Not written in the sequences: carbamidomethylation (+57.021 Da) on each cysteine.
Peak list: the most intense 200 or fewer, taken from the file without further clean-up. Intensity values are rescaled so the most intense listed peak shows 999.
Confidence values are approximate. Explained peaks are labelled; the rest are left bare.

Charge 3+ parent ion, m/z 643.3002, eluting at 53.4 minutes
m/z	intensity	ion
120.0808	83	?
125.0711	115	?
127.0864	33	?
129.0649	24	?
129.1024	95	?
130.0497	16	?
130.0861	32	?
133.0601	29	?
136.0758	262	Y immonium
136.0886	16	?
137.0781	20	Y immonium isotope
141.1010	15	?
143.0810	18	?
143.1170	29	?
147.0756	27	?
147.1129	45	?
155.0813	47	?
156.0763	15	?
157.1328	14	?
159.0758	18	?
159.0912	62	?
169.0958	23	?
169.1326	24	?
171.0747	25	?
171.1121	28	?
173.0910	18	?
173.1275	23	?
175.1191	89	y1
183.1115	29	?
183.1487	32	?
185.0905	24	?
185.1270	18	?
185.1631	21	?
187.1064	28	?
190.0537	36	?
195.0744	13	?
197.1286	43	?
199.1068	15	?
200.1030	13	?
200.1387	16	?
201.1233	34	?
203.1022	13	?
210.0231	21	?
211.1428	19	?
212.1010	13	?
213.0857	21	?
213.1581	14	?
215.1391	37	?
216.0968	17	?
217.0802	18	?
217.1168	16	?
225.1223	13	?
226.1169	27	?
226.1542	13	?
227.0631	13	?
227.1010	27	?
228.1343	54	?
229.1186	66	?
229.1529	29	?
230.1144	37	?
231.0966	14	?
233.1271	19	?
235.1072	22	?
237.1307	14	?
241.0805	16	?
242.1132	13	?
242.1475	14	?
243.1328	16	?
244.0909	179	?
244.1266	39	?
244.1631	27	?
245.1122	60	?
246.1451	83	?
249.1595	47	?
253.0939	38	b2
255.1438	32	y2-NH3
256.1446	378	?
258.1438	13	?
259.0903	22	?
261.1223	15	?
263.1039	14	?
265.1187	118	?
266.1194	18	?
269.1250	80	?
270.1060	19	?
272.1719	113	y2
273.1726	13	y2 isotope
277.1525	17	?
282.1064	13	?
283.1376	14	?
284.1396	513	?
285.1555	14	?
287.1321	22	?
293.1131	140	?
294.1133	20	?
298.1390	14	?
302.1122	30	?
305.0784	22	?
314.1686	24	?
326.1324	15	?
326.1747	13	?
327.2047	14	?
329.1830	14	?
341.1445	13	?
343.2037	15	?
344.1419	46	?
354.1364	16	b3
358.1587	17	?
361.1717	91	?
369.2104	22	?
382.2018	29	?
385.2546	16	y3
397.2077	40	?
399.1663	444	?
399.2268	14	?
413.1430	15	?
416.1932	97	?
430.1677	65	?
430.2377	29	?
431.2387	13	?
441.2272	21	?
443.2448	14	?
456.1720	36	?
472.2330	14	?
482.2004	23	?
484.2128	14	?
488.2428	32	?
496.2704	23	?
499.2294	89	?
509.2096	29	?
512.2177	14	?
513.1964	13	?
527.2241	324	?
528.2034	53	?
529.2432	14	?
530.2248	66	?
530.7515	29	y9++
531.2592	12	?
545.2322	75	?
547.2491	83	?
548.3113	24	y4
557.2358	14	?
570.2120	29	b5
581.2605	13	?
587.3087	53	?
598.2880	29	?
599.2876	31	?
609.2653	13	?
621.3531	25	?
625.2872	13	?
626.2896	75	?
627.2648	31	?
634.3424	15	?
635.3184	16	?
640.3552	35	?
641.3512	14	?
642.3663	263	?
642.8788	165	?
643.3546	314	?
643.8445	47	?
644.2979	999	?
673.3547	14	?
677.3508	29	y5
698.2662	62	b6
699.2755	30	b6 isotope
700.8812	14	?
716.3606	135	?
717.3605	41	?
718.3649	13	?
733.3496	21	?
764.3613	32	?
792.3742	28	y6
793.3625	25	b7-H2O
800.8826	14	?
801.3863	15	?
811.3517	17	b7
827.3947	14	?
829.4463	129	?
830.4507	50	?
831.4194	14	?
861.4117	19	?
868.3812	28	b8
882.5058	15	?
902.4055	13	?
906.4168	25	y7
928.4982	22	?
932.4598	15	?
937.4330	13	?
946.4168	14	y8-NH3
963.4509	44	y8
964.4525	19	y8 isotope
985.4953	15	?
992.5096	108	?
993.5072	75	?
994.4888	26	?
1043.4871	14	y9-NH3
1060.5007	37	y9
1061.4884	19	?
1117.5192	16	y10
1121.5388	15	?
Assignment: DHTTDQLGPGNDEYLPR 90%
Modifications: none
Elemental formula: C81H122N24O31
Precursor mass error: +4.1 ppm
Matched intensity: 11%
Backbone bonds with an ion: 14 of 16
Protein: Uncharacterized protein (SEUCBS140593_005698, A0ABP0BZJ7)
Order not fixed by the main ion series: D1-H2, T4-D5

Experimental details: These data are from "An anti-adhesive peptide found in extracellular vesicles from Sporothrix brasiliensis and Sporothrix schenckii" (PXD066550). Sample from Sporothrix sp. The proteins had been digested by trypsin. Fragmentation was carried out by HCD, with Orbitrap Exploris 480 as the instrument.